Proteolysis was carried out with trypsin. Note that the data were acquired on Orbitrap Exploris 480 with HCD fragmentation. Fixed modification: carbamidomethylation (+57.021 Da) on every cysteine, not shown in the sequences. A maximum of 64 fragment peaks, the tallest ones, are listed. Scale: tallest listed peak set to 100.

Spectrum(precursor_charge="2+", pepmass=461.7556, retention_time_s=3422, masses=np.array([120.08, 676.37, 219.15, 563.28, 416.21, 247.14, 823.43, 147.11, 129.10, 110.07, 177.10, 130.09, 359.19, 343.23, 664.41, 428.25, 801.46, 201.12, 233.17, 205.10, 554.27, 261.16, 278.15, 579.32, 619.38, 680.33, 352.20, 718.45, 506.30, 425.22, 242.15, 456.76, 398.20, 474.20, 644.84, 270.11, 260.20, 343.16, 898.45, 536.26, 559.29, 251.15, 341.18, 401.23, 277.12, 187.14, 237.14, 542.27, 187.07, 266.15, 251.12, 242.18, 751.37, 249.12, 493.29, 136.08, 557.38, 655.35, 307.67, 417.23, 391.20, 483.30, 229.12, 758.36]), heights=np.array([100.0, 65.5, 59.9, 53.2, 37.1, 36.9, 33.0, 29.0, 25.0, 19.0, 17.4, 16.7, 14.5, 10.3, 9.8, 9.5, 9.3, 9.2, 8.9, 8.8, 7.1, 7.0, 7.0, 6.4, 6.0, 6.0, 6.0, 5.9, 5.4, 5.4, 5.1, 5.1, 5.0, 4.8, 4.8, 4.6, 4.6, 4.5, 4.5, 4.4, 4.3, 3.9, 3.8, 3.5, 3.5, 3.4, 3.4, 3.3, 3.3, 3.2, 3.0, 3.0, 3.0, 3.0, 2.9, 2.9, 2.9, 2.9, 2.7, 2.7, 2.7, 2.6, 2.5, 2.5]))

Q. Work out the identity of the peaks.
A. 120.08 -> imm(F), 129.10 -> y1-H2O, 130.09 -> y1-NH3, 147.11 -> y1, 177.10 -> int FG-CO, 205.10 -> int FG, 219.15 -> a2, 233.17 -> int FI-CO, 247.14 -> b2, 261.16 -> int FI, 270.11 -> int GPD, 341.18 -> y3-H2O, 359.19 -> y3, 398.20 -> y4-H2O, 416.21 -> y4, 563.28 -> y5, 676.37 -> y6, 823.43 -> y7

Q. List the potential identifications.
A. VFIFGPDK
Confidence in the match: 0.99
Other candidates: none found